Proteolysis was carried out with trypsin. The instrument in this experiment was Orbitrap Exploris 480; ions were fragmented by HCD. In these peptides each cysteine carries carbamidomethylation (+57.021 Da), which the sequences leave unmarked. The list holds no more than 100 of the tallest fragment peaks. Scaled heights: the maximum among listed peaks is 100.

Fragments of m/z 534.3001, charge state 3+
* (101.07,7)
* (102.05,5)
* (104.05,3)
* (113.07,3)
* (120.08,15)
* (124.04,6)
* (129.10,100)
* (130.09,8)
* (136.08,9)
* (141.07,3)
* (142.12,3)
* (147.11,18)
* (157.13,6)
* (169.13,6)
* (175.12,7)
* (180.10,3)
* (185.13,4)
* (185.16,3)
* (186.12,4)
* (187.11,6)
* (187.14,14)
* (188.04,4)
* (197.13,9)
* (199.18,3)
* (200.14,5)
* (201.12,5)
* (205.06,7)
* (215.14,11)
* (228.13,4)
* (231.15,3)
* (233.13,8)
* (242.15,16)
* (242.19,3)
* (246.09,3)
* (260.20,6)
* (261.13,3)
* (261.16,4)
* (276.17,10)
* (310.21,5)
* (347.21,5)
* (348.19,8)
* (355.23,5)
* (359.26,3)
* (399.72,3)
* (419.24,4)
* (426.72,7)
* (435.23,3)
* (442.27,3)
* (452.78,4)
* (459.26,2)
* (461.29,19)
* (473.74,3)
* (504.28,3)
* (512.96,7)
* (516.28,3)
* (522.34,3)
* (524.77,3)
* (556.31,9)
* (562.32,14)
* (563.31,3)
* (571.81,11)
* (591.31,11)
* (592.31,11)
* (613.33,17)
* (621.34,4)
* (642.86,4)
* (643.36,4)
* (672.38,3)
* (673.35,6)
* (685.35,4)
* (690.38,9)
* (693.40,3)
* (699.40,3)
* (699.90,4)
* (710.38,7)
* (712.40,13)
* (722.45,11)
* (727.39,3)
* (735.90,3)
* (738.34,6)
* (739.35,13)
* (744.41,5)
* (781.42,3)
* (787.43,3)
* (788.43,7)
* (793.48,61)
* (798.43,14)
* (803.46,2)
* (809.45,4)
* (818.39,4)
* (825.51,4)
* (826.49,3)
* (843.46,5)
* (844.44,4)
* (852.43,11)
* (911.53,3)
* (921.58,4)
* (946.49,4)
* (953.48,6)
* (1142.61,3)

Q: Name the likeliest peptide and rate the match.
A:
1. IAKLEQDLQTLSNK (prob. 99%)

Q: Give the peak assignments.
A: Q immonium (101.07), E immonium (102.05), y1-H2O+ (129.10), y1-NH3+ (130.09), y1+ (147.11), a2+ (157.13), b2+ (185.13), y2+ (261.16), y3+ (348.19), b7++ (399.72), y5+ (562.32), y6-NH3+ (673.35), y6+ (690.38), y13-NH3++ (735.90), y13++ (744.41), b7+ (798.43), y7+ (803.46), b8+ (911.53)
Likely interfering peptide: FKASIYVLK, charge 2, m/z 534.82; its peaks: y2+ (260.20), b2+ (276.17), b3+ (347.21), y3+ (359.26), b6+ (710.38), y6+ (722.45), y7+ (793.48), b7+ (809.45), y8+ (921.58)